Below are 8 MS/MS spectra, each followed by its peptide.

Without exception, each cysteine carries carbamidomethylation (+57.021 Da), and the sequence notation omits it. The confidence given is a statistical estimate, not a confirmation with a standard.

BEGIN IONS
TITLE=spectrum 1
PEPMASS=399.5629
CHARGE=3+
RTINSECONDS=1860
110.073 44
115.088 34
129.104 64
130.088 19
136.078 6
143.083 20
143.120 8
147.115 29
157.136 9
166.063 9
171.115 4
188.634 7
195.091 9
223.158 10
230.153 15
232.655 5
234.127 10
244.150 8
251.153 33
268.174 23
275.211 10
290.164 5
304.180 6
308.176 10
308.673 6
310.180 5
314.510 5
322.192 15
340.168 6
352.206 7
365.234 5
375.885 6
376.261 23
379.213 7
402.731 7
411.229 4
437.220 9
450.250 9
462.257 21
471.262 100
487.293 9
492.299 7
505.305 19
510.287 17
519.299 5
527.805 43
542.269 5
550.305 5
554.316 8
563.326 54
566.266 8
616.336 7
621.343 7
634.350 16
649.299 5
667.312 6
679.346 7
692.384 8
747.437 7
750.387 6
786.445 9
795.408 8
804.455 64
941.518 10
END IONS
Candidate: AALHGLEETKK (near certain, 99%)
Modified residues: none; Molecular formula: C52H89N15O17; Calculated mass: 1195.6561 Da; Cleavages seen: 10 of 10; Stretches of unproven order: none
Assignments: 110.073 [immonium H] | 115.088 [a2] | 129.104 [y1-H2O] | 130.088 [y1-NH3] | 143.083 [b2] | 143.120 [internal GL-CO] | 147.115 [y1] | 171.115 [internal GL] | 188.634 [y3²⁺] | 195.091 [internal HG] | 223.158 [internal LH-CO] | 230.153 [internal TK] | 244.150 [y4-H2O²⁺] | 251.153 [internal LH] | 275.211 [y2] | 308.176 [internal LHG] | 308.673 [y5-H2O²⁺] | 314.510 [y8³⁺] | 322.192 [internal ALH] | 352.206 [y9³⁺] | 375.885 [y10³⁺] | 376.261 [y3] | 379.213 [internal ALHG] | 402.731 [y7²⁺] | 437.220 [internal HGLE] | 450.250 [b5] | 462.257 [y8-H2O²⁺] | 471.262 [y8²⁺] | 487.293 [y4-H2O] | 505.305 [y4] | 527.805 [y9²⁺] | 554.316 [y10-H2O²⁺] | 616.336 [y5-H2O] | 634.350 [y5] | 692.384 [b7] | 747.437 [y6] | 786.445 [y7-H2O] | 804.455 [y7] | 941.518 [y8]

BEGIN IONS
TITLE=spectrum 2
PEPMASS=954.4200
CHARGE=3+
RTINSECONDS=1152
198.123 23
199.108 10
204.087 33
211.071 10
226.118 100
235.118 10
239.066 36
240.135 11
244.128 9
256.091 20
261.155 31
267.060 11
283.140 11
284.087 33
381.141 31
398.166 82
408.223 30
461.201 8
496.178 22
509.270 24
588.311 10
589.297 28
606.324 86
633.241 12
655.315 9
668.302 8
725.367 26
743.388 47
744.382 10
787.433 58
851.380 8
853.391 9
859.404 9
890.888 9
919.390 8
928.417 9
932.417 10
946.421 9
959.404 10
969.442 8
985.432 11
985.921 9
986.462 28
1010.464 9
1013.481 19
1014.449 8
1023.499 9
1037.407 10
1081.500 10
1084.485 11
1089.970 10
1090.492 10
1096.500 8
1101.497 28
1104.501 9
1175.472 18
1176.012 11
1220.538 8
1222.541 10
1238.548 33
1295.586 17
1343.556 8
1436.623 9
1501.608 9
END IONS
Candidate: (ac)-EDPQGDAAQKTDTSHHDQDHPTFNK (very likely, 90%)
Modified residues: acetylation on the N-terminus; Molecular formula: C118H173N37O47; Calculated mass: 2860.2285 Da; Cleavages seen: 8 of 24; Stretches of unproven order: E1-H15, Q18-D19, N24-K25
Assignments: 244.128 [y2-NH3] | 261.155 [y2] | 283.140 [internal PQG] | 398.166 [internal DPQG] | 408.223 [y3] | 496.178 [internal HDQD] | 509.270 [y4] | 588.311 [y5-H2O] | 589.297 [y5-NH3] | 606.324 [y5] | 725.367 [y6-H2O] | 743.388 [y6] | 969.442 [y8-NH3] | 986.462 [y8] | 1101.497 [y9] | 1220.538 [y10-H2O] | 1238.548 [y10]

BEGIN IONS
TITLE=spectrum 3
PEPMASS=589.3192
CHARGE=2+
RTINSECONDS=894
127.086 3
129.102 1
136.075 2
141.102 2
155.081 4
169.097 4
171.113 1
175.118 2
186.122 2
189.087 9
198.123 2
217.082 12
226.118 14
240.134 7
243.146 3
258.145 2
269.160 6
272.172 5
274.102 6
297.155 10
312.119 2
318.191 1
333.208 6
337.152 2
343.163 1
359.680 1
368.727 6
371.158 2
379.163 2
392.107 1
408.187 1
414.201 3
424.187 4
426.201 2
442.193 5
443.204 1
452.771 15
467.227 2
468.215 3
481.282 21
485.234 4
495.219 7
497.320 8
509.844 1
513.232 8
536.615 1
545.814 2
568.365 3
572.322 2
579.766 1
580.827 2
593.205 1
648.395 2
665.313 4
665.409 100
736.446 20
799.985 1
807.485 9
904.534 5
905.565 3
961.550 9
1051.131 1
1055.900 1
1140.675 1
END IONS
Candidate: SEGPAAPAPKPR (near certain, 99%)
Modified residues: none; Molecular formula: C51H84N16O16; Calculated mass: 1176.6251 Da; Cleavages seen: 8 of 11; Stretches of unproven order: S1-E2, P7-A8, P9-K10
Assignments: 127.086 [internal GP-CO] | 141.102 [internal PA-CO] | 155.081 [internal GP] | 169.097 [internal PA] | 175.118 [y1] | 189.087 [a2] | 217.082 [b2] | 226.118 [internal GPA] | 240.134 [internal PAA] | 272.172 [y2] | 274.102 [b3] | 297.155 [internal GPAA] | 333.208 [y6²⁺] | 343.163 [a4] | 368.727 [y7²⁺] | 371.158 [b4] | 414.201 [a5] | 424.187 [b5-H2O] | 442.193 [b5] | 452.771 [y9²⁺] | 481.282 [y10²⁺] | 485.234 [a6] | 495.219 [b6-H2O] | 497.320 [y4] | 513.232 [b6] | 665.409 [y6] | 736.446 [y7] | 807.485 [y8] | 904.534 [y9] | 961.550 [y10]

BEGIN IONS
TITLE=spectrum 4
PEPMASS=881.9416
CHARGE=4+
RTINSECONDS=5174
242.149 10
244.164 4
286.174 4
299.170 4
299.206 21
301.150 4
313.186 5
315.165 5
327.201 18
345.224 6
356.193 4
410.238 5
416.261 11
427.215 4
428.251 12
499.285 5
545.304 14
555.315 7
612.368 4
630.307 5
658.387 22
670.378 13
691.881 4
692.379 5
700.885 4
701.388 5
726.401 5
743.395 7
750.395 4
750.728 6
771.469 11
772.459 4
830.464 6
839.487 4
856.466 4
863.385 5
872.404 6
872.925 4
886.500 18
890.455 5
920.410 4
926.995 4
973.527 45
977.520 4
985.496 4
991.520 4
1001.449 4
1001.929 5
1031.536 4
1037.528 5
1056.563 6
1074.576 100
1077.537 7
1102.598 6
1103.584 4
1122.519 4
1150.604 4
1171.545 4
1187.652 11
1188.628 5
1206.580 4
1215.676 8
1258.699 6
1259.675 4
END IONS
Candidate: IGTSIQDFIEAEDDLSSFRAAAITSDILEALGR (very likely, 90%)
Modified residues: none; Molecular formula: C153H246N40O55; Calculated mass: 3523.7682 Da; Cleavages seen: 11 of 32; Stretches of unproven order: I1-R19, L31-R33
Assignments: 242.149 [internal IQ] | 244.164 [a3] | 286.174 [internal AIT] | 327.201 [internal AAAI] | 345.224 [y3] | 416.261 [y4] | 545.304 [y5] | 658.387 [y6] | 691.881 [y14-H2O²⁺] | 692.379 [y14-NH3²⁺] | 700.885 [y14²⁺] | 701.388 [y14²⁺ isotope] | 771.469 [y7] | 886.500 [y8] | 973.527 [y9] | 1056.563 [y10-H2O] | 1074.576 [y10] | 1187.652 [y11] | 1258.699 [y12]

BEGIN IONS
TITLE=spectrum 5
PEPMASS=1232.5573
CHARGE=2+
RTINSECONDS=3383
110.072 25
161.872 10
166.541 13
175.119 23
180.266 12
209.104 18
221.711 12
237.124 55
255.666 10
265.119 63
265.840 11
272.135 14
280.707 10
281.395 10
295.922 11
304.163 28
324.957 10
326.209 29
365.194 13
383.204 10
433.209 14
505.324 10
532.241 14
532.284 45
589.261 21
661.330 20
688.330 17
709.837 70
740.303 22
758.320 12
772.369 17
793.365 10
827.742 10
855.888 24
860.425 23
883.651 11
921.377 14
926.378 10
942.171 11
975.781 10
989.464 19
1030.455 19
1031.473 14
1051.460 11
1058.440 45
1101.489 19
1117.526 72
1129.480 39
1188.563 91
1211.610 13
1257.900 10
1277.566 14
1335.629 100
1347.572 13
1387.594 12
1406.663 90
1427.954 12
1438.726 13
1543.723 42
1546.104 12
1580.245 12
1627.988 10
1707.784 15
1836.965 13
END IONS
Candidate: TYVSCFYHAFAGAEQAETAANR (near certain, 99%)
Modified residues: only the fixed ones; Molecular formula: C108H154N30O35S; Calculated mass: 2463.0914 Da; Cleavages seen: 12 of 21; Stretches of unproven order: T1-Y2, V3-F6, G12-A13, Q15-A16, T18-N21
Assignments: 110.072 [immonium H] | 175.119 [y1] | 209.104 [internal HA] | 237.124 [a2] | 265.119 [b2] | 272.135 [y2-NH3] | 433.209 [b4-H2O] | 532.284 [y5] | 661.330 [y6] | 740.303 [b6-H2O] | 758.320 [b6] | 772.369 [y15²⁺] | 860.425 [y8] | 921.377 [b7] | 989.464 [y9] | 1058.440 [b8] | 1101.489 [a9] | 1117.526 [y11] | 1129.480 [b9] | 1188.563 [y12] | 1335.629 [y13] | 1347.572 [b11] | 1406.663 [y14] | 1543.723 [y15]

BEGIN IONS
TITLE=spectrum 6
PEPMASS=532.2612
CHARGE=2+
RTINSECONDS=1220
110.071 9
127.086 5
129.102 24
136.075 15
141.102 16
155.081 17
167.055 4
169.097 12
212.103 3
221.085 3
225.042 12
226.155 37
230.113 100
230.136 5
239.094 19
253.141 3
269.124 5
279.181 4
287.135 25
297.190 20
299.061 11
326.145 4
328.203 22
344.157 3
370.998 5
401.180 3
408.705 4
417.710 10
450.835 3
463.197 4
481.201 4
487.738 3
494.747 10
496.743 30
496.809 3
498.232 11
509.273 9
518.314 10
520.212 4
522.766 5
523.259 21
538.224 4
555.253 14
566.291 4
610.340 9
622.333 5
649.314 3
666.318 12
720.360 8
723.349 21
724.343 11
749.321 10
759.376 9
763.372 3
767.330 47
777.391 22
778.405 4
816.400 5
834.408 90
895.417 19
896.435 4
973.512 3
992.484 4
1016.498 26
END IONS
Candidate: APKPDGPGGGPGG (near certain, 99%)
Modified residues: none; Molecular formula: C45H70N14O16; Calculated mass: 1062.5094 Da; Cleavages seen: 10 of 12; Stretches of unproven order: P4-D5, P11-G12
Assignments: 127.086 [internal GP-CO] | 141.102 [a2] | 155.081 [internal GP] | 169.097 [b2] | 212.103 [y3-H2O] | 226.155 [internal PK] | 230.113 [y3] | 269.124 [y4-H2O] | 279.181 [b3-H2O] | 287.135 [y4] | 297.190 [b3] | 344.157 [y5] | 401.180 [y6] | 408.705 [b10-H2O²⁺] | 417.710 [b10²⁺] | 481.201 [internal PDGPGG] | 487.738 [y12-H2O²⁺] | 494.747 [b12²⁺] | 496.743 [y12²⁺] | 498.232 [y7] | 509.273 [b5] | 523.259 [precursor-H2O²⁺] | 555.253 [y8] | 566.291 [b6] | 720.360 [b8] | 749.321 [y10-H2O] | 759.376 [b9-H2O] | 767.330 [y10] | 777.391 [b9] | 816.400 [b10-H2O] | 834.408 [b10] | 895.417 [y11] | 992.484 [y12]

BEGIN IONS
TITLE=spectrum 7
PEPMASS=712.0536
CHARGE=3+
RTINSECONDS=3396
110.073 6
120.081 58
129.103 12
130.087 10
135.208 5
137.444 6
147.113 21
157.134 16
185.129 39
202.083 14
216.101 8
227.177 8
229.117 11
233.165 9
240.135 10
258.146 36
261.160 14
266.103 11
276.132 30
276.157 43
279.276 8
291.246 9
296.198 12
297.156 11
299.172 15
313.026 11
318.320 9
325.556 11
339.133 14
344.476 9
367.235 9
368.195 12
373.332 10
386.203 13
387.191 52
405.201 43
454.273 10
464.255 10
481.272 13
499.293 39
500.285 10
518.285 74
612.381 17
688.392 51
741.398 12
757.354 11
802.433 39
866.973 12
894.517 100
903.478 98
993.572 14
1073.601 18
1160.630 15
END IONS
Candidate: LANSILFQSSGLTNGIIEEK (near certain, 99%)
Modified residues: none; Molecular formula: C94H156N24O32; Calculated mass: 2133.1317 Da; Cleavages seen: 14 of 19; Stretches of unproven order: L1-A2, F7-S9, G11-L12, G15-I16
Assignments: 120.081 [immonium F] | 129.103 [y1-H2O] | 130.087 [y1-NH3] | 147.113 [y1] | 157.134 [a2] | 185.129 [b2] | 202.083 [internal NS] | 216.101 [internal QS] | 227.177 [internal IL] | 233.165 [internal LF-CO] | 258.146 [y2-H2O] | 261.160 [internal LF] | 276.157 [y2] | 299.172 [b3] | 368.195 [b4-H2O] | 386.203 [b4] | 387.191 [y3-H2O] | 405.201 [y3] | 481.272 [b5-H2O] | 499.293 [b5] | 518.285 [y4] | 612.381 [b6] | 688.392 [y6] | 802.433 [y7] | 903.478 [y8] | 1073.601 [y10] | 1160.630 [y11]

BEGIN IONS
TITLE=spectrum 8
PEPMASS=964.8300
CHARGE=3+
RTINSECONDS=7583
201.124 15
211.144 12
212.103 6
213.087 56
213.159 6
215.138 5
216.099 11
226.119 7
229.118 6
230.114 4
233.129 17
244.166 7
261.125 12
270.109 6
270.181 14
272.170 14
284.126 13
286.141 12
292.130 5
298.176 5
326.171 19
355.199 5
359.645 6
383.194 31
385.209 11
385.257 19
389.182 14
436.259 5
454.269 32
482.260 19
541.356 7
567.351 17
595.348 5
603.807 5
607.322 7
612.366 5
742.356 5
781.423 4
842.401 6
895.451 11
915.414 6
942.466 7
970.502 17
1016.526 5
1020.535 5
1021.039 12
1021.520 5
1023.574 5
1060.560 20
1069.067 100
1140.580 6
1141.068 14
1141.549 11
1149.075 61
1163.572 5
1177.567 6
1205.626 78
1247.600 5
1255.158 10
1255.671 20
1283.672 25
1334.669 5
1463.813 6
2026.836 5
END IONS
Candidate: PDLGVLCPTGCQLQEALLQQERPIR with an M+1 precursor (very likely, 90%)
Modified residues: only the fixed ones; Molecular formula: C123H207N37O39S2; Calculated mass: 2890.4793 Da; Cleavages seen: 10 of 24; Stretches of unproven order: P1-D2, T9-E15, A16-E21, P23-R25
Assignments: 201.124 [internal DL-CO] | 211.144 [internal PI] | 213.087 [b2] | 213.159 [internal VL] | 229.118 [internal DL] | 270.181 [internal LGV] | 286.141 [internal DLG] | 298.176 [a3] | 326.171 [b3] | 355.199 [a4] | 383.194 [b4] | 385.209 [internal DLGV] | 385.257 [y3] | 454.269 [a5] | 482.260 [b5] | 541.356 [y4] | 567.351 [a6] | 595.348 [b6] | 612.366 [y10²⁺] | 781.423 [y6-NH3] | 1020.535 [y17²⁺] | 1021.039 [y17²⁺ isotope] | 1060.560 [y18-NH3²⁺] | 1069.067 [y18²⁺] | 1140.580 [y19-NH3²⁺] | 1149.075 [y19²⁺] | 1205.626 [y20²⁺] | 1255.158 [y21²⁺] | 1283.672 [y22²⁺] | 1463.813 [y12-NH3]

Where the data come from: Organism(s): Homo sapiens. Fragmentation used: HCD.